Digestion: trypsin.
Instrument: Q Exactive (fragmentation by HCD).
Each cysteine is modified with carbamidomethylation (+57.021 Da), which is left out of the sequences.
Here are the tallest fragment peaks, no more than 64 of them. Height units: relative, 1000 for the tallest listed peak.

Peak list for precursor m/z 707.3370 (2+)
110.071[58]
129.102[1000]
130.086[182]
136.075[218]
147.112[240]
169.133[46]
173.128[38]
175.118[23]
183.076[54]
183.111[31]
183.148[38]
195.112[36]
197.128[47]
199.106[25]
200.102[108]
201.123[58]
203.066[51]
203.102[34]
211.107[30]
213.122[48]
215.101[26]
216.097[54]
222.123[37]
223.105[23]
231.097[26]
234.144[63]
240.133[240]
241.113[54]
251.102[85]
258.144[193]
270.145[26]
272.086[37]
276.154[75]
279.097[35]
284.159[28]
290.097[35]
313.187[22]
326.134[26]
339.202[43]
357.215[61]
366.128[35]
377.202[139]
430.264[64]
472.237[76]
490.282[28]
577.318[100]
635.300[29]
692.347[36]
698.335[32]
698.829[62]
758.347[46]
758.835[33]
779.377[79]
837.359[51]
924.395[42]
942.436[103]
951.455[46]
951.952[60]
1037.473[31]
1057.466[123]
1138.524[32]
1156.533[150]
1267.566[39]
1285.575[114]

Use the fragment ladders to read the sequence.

Precursor record: m/z 707.3370 | charge 2+ | neutral mass 1412.659 Da.

y ions: C-terminus first, starting mass water plus a proton (19.018):
y1 147.112: +128.094 = K
y2 276.154: +129.042 = E
y3 377.202: +101.048 = T
y4 490.282: +113.080 = L/I
y5 577.318: +87.036 = S
y6 692.347: +115.029 = D
y7 779.377: +87.030 = S
y8 942.436: +163.059 = Y
y9 1057.466: +115.030 = D
y10 1156.533: +99.067 = V
y11 1285.575: +129.042 = E
From the final y ion to the full peptide (MH+): 128.09 = K

b ions: N-terminus first, starting mass one proton (1.007):
b2 258.144: +257.137 = a gap (could be E + K, or R + T, in either order)
b3 357.215: +99.071 = V
b4 472.237: +115.022 = D
b5 635.300: +163.063 = Y
b7 837.359: +202.059 = a gap (could be A + M, or D + S, in either order)
b8 924.395: +87.036 = S
b9 1037.473: +113.078 = L/I
b10 1138.524: +101.051 = T
b11 1267.566: +129.042 = E
MH+ minus water minus the last b ion: 128.09 = K

The match is KEVDYSDSLTEK (calculated mass 1412.667 Da). Caveat: nothing in these steps tells L from I.

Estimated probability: 99%
Annotation:
- 129.102: y1-18
- 130.086: y1-17
- 136.075: Imm-Y
- 147.112: y1
- 173.128: internal-SL-28
- 183.111: internal-SL-18
- 201.123: internal-SL
- 203.066: internal-SD
- 203.102: internal-TE-28
- 215.101: internal-VD
- 223.105: internal-YS-28
- 231.097: internal-TE
- 240.133: b2-18
- 251.102: internal-YS
- 258.144: b2
- 272.086: internal-SDS-18
- 276.154: y2
- 279.097: internal-DY
- 290.097: internal-SDS
- 339.202: b3-18
- 357.215: b3
- 366.128: internal-DYS
- 377.202: y3
- 472.237: b4
- 490.282: y4
- 577.318: y5
- 635.300: b5
- 692.347: y6
- 698.335: precursor-18^2+
- 698.829: precursor-17^2+
- 779.377: y7
- 837.359: b7
- 924.395: b8
- 942.436: y8
- 1037.473: b9
- 1057.466: y9
- 1138.524: b10
- 1156.533: y10
- 1267.566: b11
- 1285.575: y11